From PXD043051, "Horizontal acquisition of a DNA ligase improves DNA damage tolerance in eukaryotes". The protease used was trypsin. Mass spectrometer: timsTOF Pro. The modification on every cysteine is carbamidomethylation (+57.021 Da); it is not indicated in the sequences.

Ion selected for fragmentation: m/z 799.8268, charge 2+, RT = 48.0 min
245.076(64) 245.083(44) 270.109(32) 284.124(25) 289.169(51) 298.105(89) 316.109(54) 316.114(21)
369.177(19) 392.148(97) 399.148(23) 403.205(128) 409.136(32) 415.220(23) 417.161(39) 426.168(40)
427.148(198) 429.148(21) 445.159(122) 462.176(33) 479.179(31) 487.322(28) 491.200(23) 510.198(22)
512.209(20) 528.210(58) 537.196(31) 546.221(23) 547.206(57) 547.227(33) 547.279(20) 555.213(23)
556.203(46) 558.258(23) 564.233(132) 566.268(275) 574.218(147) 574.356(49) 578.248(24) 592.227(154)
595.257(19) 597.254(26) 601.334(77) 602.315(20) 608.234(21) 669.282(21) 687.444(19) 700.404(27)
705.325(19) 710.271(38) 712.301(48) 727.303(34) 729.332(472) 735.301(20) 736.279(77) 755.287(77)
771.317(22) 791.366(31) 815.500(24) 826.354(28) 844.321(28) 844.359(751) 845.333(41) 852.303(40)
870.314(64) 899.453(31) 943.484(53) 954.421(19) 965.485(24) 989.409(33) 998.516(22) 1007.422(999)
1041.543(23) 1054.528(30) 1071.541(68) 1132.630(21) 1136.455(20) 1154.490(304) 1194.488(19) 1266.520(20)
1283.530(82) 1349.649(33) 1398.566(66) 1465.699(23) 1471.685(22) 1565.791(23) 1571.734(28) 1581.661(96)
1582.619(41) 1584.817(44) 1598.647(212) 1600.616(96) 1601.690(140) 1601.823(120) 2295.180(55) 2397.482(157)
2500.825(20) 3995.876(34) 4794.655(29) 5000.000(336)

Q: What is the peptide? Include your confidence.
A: EADEFYDYYNNR
How sure: 0.99

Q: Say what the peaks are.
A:
403.205	y3
566.268	y4
729.332	y5
844.359	y6
1007.422	y7
1154.490	y8
1283.530	y9
1398.566	y10
735.301	y11++
316.114	b3
445.159	b4
592.227	b5
755.287	b6
870.314	b7
712.301	y5-NH3
826.354	y6-H2O
989.409	y7-H2O
298.105	b3-H2O
427.148	b4-H2O
574.218	b5-H2O
852.303	b7-H2O
417.161	a4
564.233	a5
1598.647	precursor
245.076	int(DE)
392.148	int(DEF)
426.168	int(FYD)
555.213	int(DEFY)
556.203	int(DYYN)
Another precursor seems to contribute: ATEIIQNEVPLSER, charge 2, m/z 799.93; its peaks: b4 415.220, y5 601.334, y6 700.404, b8 899.453, y8 943.484, b9 998.516, y9 1071.541